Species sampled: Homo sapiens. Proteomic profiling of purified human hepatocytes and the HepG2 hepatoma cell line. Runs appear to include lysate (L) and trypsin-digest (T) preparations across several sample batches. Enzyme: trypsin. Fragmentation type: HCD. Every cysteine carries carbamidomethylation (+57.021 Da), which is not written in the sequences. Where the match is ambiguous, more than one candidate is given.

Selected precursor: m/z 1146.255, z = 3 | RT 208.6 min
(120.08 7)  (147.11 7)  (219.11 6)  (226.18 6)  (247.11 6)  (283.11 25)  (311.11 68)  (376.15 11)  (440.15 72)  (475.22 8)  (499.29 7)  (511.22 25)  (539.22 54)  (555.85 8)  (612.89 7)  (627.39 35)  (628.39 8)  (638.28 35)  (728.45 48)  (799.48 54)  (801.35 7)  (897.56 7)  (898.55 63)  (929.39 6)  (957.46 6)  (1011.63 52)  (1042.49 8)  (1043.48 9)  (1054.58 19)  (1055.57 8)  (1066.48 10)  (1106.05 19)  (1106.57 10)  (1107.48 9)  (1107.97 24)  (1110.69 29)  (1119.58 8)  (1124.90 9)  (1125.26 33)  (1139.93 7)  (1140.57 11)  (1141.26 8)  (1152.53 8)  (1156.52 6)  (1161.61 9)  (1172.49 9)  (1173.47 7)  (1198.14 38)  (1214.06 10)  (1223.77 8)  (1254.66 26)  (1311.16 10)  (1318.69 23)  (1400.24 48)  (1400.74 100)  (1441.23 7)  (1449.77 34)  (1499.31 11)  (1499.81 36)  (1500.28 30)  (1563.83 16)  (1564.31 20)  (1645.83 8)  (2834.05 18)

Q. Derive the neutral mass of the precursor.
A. 3435.743 Da, from (m/z − 1.00728) × 3.

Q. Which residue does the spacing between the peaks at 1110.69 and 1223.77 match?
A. gap=113.08; residue=leucine or isoleucine (L/I); residue mass=113.08

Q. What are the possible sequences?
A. M[Oxidation]YEVVYQIGTETRSDFYDIVLVATPLNRK - 99%

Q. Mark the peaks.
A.
- y24++ 13C, 1400.74
- b3, 440.15
- b2, 311.11
- y8, 898.55
- b4, 539.22
- y7, 799.48
- y9, 1011.63
- y24++, 1400.24
- y6, 728.45
- y21++, 1198.14
- y26++ 13C, 1499.81
- b5, 638.28
- y5, 627.39
- y25++, 1449.77
- y10, 1110.69
- y22++, 1254.66
- a4, 511.22
- a2, 283.11
- y23++, 1318.69
- y18++, 1054.58
- y27++, 1563.83
- b3-CH4SO, 376.15
- y26++, 1499.31
- parent-NH3+++, 1140.57
- b18++, 1107.48
- y11, 1223.77
- b28++, 1645.83
- b4-CH4SO, 475.22
- b8, 1042.49
- y10++, 555.85
- Imm-F, 120.08
- b6, 801.35
- y1, 147.11
- b2-CH4SO, 247.11

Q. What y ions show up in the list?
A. y1, y5, y6, y7, y8, y9, y10, y11, y18, y21, y22, y23, y24, y25, y26 and y27.

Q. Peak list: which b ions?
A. b2, b3, b4, b5, b6, b8, b18 and b28.